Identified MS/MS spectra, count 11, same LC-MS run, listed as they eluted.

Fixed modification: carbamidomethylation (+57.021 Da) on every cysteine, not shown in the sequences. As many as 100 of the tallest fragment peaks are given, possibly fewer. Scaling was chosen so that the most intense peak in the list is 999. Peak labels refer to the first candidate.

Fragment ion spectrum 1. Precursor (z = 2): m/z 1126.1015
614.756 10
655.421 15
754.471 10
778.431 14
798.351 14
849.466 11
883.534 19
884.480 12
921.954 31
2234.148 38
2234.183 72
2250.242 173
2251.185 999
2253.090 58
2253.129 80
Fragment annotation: 778.43 = y(7), 849.47 = y(8), 655.42 = b(6), 883.53 = b(8)
Interpretation: LPVVFVVENNQYAMGTSVKR
Estimated probability: 90%
Chemical formula: C101H163N27O29S; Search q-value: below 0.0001

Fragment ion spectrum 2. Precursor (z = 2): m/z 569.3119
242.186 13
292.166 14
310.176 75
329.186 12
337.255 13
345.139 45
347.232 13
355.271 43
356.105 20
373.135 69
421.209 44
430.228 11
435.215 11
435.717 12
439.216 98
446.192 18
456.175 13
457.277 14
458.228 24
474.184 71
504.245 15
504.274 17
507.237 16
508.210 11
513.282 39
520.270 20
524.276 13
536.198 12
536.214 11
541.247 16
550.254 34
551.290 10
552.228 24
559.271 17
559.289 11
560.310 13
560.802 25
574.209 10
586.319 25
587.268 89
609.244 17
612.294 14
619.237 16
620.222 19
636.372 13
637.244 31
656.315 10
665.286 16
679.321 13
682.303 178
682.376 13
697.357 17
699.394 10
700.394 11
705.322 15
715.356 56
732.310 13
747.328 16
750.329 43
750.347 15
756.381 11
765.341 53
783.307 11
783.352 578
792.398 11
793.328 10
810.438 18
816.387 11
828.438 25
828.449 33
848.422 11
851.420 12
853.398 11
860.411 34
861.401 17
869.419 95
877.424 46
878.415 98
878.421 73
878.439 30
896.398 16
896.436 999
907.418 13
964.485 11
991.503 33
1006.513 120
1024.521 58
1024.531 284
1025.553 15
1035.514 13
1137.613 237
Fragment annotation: 310.18 = y(2), 439.22 = y(3), 682.30 = y(5), 783.35 = y(6), 896.44 = y(7), 1024.53 = y(8), 242.19 = b(2), 355.27 = b(3), 828.45 = b(7), 991.50 = b(8), 292.17 = y(2)-H2O, 421.21 = y(3)-H2O, 550.25 = y(4)-H2O, 765.34 = y(6)-H2O, 878.42 = y(7)-H2O, 1006.51 = y(8)-H2O, 337.26 = b(3)-H2O, 682.38 = b(6)-NH3, 810.44 = b(7)-H2O, 560.31 = parent-H2O^2, 560.80 = parent-NH3^2, 1137.61 = parent, 345.14 = internal TNE, 373.14 = internal NEE, 457.28 = internal KLTN, 458.23 = internal LTNE, 474.18 = internal TNEE, 536.20 = internal NEEY
Interpretation: LKLTNEEYK
Estimated probability: 99%
Chemical formula: C51H84N12O17; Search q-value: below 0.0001

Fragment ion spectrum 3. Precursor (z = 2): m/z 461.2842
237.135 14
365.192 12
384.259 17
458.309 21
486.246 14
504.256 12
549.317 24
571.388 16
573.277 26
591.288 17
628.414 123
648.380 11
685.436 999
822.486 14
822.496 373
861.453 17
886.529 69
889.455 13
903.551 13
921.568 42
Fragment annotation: 458.31 = y(4), 571.39 = y(5), 628.41 = y(6), 685.44 = y(7), 822.50 = y(8), 237.14 = b(2), 648.38 = b(7), 921.57 = parent, 365.19 = internal HGGL
Interpretation: VHGGLLAVR
Estimated probability: 99%
Chemical formula: C41H72N14O10; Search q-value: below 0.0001

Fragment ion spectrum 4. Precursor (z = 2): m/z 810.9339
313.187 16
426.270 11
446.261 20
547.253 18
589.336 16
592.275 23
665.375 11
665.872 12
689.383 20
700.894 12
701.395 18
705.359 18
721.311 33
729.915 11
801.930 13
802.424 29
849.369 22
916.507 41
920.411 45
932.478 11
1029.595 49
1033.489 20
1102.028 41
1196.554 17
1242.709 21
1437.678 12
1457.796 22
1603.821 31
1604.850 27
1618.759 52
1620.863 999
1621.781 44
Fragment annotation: 446.26 = y(4), 689.38 = y(6), 916.51 = y(8), 1029.60 = y(9), 1242.71 = y(11), 665.38 = y(12)^2, 700.89 = y(13)^2, 1457.80 = y(14), 592.28 = b(6), 705.36 = b(7), 932.48 = b(9), 801.93 = parent-H2O^2, 802.42 = parent-NH3^2, 1620.86 = parent, 665.87 = y(12)^2 isotope, 701.40 = y(13)^2 isotope
Interpretation: YGASNVINIKDEGLK
Estimated probability: 99%
Chemical formula: C71H117N19O24; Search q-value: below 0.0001
Probable second peptide in the scan: LAQIYIAQGDSSEAR, 2+, precursor 811.41. Ions: 313.19 = b(3), 426.27 = b(4), 589.34 = b(5), 721.31 = y(7), 849.37 = y(8), 920.41 = y(9), 1033.49 = y(10), 1196.55 = y(11)

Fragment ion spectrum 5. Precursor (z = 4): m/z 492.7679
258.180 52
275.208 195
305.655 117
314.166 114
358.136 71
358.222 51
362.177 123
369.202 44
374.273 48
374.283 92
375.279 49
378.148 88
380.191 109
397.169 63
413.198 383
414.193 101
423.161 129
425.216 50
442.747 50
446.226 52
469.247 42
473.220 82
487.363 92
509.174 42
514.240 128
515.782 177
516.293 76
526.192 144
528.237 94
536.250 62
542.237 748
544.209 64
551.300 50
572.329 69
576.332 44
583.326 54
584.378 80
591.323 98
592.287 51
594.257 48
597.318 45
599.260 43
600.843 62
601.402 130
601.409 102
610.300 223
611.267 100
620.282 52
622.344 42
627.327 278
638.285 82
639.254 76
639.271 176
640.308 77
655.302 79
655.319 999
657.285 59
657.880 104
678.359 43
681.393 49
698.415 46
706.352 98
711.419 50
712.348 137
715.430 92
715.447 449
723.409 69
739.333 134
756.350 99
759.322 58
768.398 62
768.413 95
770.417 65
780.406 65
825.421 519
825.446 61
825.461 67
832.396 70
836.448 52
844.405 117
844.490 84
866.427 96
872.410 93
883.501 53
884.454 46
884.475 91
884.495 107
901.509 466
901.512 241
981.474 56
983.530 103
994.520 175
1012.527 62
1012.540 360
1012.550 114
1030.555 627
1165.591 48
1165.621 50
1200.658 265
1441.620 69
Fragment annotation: 275.21 = y(2), 374.27 = y(3), 487.36 = y(4), 601.40 = y(5), 715.45 = y(6), 358.22 = y(6)^2, 844.49 = y(7), 901.51 = y(8), 1030.56 = y(9), 515.78 = y(9)^2, 572.33 = y(10)^2, 1200.66 = y(11), 600.84 = y(11)^2, 413.20 = b(3), 542.24 = b(4), 655.32 = b(5), 768.40 = b(6), 825.42 = b(7), 258.18 = y(2)-NH3, 584.38 = y(5)-NH3, 698.42 = y(6)-NH3, 883.50 = y(8)-H2O, 884.48 = y(8)-NH3, 442.75 = y(8)-NH3^2, 1012.54 = y(9)-H2O, 638.29 = b(5)-NH3, 514.24 = a(4), 627.33 = a(5), 358.14 = internal ENN, 380.19 = internal HEL
Interpretation: FQHELIGIEGENNLVKK
Estimated probability: 99%
Chemical formula: C88H142N24O27; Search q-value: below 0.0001

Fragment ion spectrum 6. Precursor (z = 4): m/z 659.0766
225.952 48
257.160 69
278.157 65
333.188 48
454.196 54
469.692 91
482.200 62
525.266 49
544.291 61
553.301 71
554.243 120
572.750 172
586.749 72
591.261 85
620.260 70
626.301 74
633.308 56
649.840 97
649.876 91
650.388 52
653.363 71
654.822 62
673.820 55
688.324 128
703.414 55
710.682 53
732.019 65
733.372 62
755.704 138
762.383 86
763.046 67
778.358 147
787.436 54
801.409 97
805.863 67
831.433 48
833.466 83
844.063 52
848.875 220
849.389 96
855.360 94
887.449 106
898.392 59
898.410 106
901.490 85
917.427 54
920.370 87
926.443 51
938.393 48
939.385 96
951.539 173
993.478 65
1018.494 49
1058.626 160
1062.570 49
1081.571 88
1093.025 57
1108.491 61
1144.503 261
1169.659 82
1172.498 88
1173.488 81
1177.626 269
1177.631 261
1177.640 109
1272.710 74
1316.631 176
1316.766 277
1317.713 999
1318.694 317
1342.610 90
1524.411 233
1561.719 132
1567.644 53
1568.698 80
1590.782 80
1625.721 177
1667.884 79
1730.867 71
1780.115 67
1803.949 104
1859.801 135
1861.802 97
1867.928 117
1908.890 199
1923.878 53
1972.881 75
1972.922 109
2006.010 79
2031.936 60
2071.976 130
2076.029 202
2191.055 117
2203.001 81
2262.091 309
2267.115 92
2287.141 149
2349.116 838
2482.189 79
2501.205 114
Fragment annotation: 278.16 = y(2), 951.54 = y(9), 1177.63 = y(11), 1730.87 = y(16), 1867.93 = y(17), 2076.03 = y(19), 2191.06 = y(20), 2262.09 = y(21), 2349.12 = y(22), 1062.57 = y(10)-H2O, 2501.21 = y(24)-H2O, 654.82 = parent-NH3^4, 525.27 = internal PEGLGA
Interpretation: GGGLSADAHHM[Oxidation]TAPHPEGLGAYLVMK
Estimated probability: 90%
Chemical formula: C114H177N33O35S2; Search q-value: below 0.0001

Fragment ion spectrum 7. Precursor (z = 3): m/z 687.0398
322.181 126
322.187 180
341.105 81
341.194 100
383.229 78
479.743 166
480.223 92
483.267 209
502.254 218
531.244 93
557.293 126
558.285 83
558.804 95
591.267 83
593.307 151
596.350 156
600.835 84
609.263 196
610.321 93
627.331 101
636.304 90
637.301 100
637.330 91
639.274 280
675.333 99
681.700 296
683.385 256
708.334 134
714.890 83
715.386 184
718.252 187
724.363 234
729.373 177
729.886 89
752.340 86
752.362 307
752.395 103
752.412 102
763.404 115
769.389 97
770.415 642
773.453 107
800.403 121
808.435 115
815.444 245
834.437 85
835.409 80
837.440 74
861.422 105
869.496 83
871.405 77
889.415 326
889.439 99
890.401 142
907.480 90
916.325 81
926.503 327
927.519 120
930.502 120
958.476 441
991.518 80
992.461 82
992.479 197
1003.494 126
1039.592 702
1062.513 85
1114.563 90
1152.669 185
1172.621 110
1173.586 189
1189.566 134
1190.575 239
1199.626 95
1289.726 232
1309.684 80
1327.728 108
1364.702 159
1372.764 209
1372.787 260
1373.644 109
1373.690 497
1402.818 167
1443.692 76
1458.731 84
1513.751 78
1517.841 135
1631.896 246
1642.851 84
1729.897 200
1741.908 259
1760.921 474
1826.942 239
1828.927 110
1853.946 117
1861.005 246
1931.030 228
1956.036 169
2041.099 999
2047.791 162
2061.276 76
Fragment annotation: 341.19 = y(3), 483.27 = y(5), 596.35 = y(6), 683.39 = y(7), 770.42 = y(8), 926.50 = y(10), 1039.59 = y(11), 1152.67 = y(12), 1289.73 = y(13), 1402.82 = y(14), 1517.84 = y(15), 1631.90 = y(16), 1760.92 = y(17), 930.50 = y(18)^2, 1931.03 = y(19), 752.41 = y(8)-H2O, 639.27 = b(6)-H2O, 752.36 = b(7)-H2O, 889.42 = b(8)-H2O, 890.40 = b(8)-NH3, 1003.49 = b(9)-NH3, 1172.62 = b(11)-H2O, 1173.59 = b(11)-NH3, 815.44 = b(16)-H2O^2, 480.22 = internal NDIH
Interpretation: QAVENDIHILGVSSLAAGHK
Estimated probability: 99%
Chemical formula: C89H147N27O29; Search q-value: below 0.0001

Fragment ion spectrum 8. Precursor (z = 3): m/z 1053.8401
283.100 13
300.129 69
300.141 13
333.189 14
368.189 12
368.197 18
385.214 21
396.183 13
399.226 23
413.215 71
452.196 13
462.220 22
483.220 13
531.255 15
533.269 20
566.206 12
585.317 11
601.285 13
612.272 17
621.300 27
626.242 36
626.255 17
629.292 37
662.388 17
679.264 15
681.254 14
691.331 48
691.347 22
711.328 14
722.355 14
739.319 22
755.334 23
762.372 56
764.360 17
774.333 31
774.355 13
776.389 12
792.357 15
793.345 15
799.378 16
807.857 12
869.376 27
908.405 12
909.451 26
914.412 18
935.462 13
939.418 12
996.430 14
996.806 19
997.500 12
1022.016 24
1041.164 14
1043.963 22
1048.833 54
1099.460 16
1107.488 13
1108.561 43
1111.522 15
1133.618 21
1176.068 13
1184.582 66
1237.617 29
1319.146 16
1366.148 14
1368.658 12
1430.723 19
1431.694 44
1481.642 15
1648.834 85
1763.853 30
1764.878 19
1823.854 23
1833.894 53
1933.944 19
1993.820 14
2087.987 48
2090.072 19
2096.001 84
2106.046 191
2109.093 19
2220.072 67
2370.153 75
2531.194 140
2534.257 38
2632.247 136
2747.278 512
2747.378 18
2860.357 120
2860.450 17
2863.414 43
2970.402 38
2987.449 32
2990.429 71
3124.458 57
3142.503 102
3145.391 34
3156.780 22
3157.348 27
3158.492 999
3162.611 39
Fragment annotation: 662.39 = y(6), 776.39 = y(13)^2, 1648.83 = y(14), 1763.85 = y(15), 1933.94 = y(17), 2106.05 = y(19), 1184.58 = y(21)^2, 2531.19 = y(22), 2632.25 = y(23), 2747.28 = y(24), 2860.36 = y(25), 996.81 = y(26)^3, 300.13 = b(3), 413.22 = b(4), 629.29 = b(6), 792.36 = b(7), 939.42 = b(8), 909.45 = y(16)-NH3^2, 1176.07 = y(21)-NH3^2, 2970.40 = y(26)-H2O, 283.10 = b(3)-NH3, 396.18 = b(4)-NH3, 612.27 = b(6)-NH3, 774.33 = b(7)-H2O, 764.36 = a(7)
Interpretation: GNQIDTYFDTAVADPFRDLENDSQATKK
Estimated probability: 90%
Chemical formula: C136H207N37O50; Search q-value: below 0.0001

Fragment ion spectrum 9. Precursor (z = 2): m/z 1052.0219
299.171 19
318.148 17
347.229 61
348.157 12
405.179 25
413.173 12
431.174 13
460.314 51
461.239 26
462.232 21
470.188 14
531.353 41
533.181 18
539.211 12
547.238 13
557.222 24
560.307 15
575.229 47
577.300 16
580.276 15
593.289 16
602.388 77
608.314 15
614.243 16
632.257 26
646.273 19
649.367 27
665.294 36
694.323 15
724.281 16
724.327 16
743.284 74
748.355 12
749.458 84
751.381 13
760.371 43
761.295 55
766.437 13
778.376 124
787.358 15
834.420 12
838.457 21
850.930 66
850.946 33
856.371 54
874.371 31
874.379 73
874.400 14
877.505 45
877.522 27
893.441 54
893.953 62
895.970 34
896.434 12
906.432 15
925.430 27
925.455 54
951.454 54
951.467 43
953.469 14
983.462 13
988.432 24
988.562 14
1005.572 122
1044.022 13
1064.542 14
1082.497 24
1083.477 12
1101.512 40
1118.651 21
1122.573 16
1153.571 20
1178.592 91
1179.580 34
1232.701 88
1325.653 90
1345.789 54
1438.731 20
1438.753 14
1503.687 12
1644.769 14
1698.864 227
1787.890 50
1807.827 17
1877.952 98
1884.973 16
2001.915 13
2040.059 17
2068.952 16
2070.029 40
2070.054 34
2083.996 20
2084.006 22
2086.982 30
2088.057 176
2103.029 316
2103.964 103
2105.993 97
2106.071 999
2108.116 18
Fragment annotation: 577.30 = y(5), 724.33 = y(6), 951.47 = y(9), 1064.54 = y(10), 1178.59 = y(12), 1325.65 = y(13), 1438.73 = y(14), 1698.86 = y(16), 893.44 = y(17)^2, 1884.97 = y(18), 318.15 = b(3), 405.18 = b(4), 665.29 = b(6), 778.38 = b(7), 925.46 = b(8), 760.37 = b(7)-H2O, 2103.03 = parent
Interpretation: SMVSPYIFGGIGGLM[Oxidation]FDAPK
Estimated probability: 99%
Chemical formula: C97H147N21O27S2; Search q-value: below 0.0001

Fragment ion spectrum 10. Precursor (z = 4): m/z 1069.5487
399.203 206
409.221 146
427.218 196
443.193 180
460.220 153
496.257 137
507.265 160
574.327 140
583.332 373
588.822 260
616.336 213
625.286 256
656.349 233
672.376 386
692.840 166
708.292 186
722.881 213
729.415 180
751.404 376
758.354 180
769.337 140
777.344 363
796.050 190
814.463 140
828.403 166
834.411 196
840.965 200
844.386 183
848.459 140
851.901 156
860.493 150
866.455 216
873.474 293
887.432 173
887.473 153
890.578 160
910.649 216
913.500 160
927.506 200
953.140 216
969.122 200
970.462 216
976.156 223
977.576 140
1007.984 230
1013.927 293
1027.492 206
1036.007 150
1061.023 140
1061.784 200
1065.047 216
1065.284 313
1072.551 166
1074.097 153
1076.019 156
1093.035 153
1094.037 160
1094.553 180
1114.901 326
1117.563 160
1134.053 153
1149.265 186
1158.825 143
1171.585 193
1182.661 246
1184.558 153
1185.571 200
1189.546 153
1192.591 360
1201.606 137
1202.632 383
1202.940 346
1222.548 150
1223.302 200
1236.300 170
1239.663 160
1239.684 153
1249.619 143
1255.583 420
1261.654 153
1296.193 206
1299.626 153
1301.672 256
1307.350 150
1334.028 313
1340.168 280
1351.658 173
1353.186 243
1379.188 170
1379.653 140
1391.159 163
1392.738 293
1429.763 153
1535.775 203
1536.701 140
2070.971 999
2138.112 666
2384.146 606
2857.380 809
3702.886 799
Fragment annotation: 588.82 = y(10)^2, 2070.97 = y(18), 1036.01 = y(18)^2, 2384.15 = y(21), 1192.59 = y(21)^2, 1299.63 = y(23)^2, 2857.38 = y(26), 953.14 = y(26)^3, 1149.27 = y(32)^3, 3702.89 = y(35), 460.22 = b(4), 672.38 = b(6), 887.47 = b(9), 1027.49 = y(18)-NH3^2, 443.19 = b(4)-NH3, 1301.67 = b(13)-H2O, 1065.05 = parent-H2O^4, 1065.28 = parent-NH3^4
Interpretation: MNITIVGTGYVGLVTGTTLAELGNSVYCVDIDEKKVEGMK
Estimated probability: 90%
Chemical formula: C186H308N46O62S3; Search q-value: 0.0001

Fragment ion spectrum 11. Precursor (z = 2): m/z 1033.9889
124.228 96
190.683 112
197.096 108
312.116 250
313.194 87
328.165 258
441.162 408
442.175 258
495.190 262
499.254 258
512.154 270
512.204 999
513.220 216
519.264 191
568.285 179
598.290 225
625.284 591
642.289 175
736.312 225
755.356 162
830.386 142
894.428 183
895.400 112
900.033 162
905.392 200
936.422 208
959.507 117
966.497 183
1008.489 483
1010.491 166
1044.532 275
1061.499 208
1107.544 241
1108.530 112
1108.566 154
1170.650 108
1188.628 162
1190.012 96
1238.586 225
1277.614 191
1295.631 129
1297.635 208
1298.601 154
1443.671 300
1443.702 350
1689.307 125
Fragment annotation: 519.26 = y(4), 895.40 = y(7), 1008.49 = y(8), 1107.54 = y(9), 1238.59 = y(10), 1295.63 = y(11), 312.12 = b(3), 441.16 = b(4), 512.20 = b(5), 625.28 = b(6), 1277.61 = y(11)-H2O
Interpretation: [Gln->pyro-Glu]-QAEEAIFGMVIFNDWSAR
Estimated probability: 99%
Chemical formula: C94H135N23O28S; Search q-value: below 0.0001

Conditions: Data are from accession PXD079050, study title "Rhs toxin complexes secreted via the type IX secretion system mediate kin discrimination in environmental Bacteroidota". The biological material was derived from Chryseobacterium nematophagum. Conditions of this sample: material: culture supernatant (secreted proteins); time: overnight culture; extract: TCA precipitation. The protein sample was treated with trypsin for digestion. These spectra were measured on timsTOF HT.